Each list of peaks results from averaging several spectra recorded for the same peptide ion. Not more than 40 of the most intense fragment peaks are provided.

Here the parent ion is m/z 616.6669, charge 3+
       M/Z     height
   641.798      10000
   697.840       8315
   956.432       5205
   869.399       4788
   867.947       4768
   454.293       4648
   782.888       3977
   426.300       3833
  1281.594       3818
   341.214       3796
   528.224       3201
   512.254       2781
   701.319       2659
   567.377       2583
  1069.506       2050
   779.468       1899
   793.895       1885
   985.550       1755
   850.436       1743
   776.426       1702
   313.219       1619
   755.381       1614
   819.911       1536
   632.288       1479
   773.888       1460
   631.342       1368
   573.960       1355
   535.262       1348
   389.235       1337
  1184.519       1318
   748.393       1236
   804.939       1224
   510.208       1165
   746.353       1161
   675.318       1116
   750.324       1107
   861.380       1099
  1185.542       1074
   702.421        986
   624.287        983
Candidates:
* IGLGLLPDLSDIEEAHR (prob. 0.99)
Calculated mass: 1846.9789 Da; Explained intensity: 63%; Backbone bonds with an ion: 10 of 16; Residues whose order the peaks leave open: G2-L3, D11-E13, E14-R17
Ions assigned: y12(2+) = 697.84, y8 = 956.43, y7 = 869.40, y16(2+) = 867.95, b5 = 454.29, y14(2+) = 782.89, a5 = 426.30, y11 = 1281.59, b4 = 341.21, int PDLSD = 528.22, y4 = 512.25, b6 = 567.38, y9 = 1069.51, b8 = 779.47, a4 = 313.22, y11-H2O(2+) = 632.29, y14-H2O(2+) = 773.89, y9(2+) = 535.26, y10 = 1184.52, y10+i = 1185.54

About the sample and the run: The sample was prepared from Zea mays. Precursor fragmentation: CID.